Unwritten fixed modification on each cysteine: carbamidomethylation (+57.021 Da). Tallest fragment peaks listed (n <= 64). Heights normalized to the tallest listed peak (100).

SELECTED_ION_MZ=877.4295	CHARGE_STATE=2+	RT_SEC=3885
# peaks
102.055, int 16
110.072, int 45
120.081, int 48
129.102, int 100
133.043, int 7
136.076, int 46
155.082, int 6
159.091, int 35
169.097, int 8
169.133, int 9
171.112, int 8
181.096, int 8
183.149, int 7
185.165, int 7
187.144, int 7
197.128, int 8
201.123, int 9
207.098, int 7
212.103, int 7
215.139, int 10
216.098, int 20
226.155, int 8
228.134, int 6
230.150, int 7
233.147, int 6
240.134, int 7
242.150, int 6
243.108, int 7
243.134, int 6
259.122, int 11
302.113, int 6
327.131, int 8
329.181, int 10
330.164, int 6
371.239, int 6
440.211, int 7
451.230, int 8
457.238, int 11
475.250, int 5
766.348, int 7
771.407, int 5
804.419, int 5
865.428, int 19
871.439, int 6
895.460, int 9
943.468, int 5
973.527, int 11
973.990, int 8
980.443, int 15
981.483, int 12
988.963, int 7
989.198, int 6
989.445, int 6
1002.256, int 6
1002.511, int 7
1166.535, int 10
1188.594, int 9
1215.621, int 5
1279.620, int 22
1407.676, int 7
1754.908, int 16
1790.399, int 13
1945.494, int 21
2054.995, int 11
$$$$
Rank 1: TKVCNYVDWIQNTI (firm, 99%)
Mods: only the fixed ones
Calculated mass: 1752.8505 Da
Precursor error: -3.5 ppm
Intensity explained: 29%
Backbone bonds with an ion: 8 of 13
Measured neutral mass: 1752.844 Da
Identified fragments:
immonium Y 136.076
immonium W 159.091
b10 1279.620
b7 865.428
b8 980.443
y4-H2O 457.238
y2-H2O 215.139
y3-H2O 329.181
b9 1166.535
b2 230.150
immonium C(cam) 133.043
b6 766.348
b11 1407.676
y3-NH3 330.164
y2 233.147
y7-H2O 871.439
y4 475.250

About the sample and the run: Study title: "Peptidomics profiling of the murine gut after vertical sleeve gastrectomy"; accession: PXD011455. The sample originates from Mus musculus. Experimental condition: extract: 80% acetonitrile supernatant, HLB solid phase extraction, reduced and alkylated peptides. These are peptides measured without any protease digest. Acquisition instrument: Q Exactive.